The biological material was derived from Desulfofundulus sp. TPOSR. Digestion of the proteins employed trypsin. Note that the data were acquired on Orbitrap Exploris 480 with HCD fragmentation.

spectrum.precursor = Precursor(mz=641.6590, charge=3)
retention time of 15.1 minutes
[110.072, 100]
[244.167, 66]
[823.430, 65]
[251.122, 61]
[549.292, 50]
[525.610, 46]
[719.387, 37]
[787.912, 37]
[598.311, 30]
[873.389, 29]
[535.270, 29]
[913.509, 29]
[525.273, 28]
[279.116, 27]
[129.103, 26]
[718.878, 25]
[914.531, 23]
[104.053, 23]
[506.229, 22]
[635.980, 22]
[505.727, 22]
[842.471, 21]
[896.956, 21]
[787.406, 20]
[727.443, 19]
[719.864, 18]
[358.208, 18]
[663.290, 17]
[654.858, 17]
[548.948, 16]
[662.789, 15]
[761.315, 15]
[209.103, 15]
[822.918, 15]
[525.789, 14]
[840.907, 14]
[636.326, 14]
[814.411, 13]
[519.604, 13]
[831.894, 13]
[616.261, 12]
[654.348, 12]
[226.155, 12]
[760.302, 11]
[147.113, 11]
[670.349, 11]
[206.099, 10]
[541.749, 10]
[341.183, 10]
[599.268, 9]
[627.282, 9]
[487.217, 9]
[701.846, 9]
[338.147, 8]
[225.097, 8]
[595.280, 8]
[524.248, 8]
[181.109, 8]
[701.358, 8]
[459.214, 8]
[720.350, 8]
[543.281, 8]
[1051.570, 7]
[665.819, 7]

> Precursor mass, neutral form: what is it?
1921.955 Da [(m/z − 1.00728) × 3].

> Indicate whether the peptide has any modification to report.
Modifications to report: none.

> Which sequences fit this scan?
1. MFAHESGIHADGALKNPK (99%)

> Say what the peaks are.
imm. M: 104.053
imm. H: 110.072
y1-H2O: 129.103
y1: 147.113
internal AH-CO: 181.109
internal AH: 209.103
y2-H2O: 226.155
y2: 244.167
a2: 251.122
b2: 279.116
internal AHE: 338.147
y3-NH3: 341.183
y3: 358.208
a4: 459.214
b4: 487.217
b9 2+: 505.727
b9 2+ M+1: 506.229
y15 3+: 525.273
y15 3+ M+1: 525.610
y10 2+: 525.789
y16 3+: 548.948
b5: 616.261
b12 2+: 627.282
p-NH3 3+: 635.980
y13 2+: 654.348
b13 2+: 662.789
b13 2+ M+1: 663.290
y14 2+: 718.878
y14 2+ M+1: 719.387
y7: 727.443
b7: 760.302
y15 2+: 787.406
y15 2+ M+1: 787.912
y16-NH3 2+: 814.411
y16 2+: 822.918
b16-NH3 2+: 831.894
y8: 842.471
b8: 873.389
y9: 913.509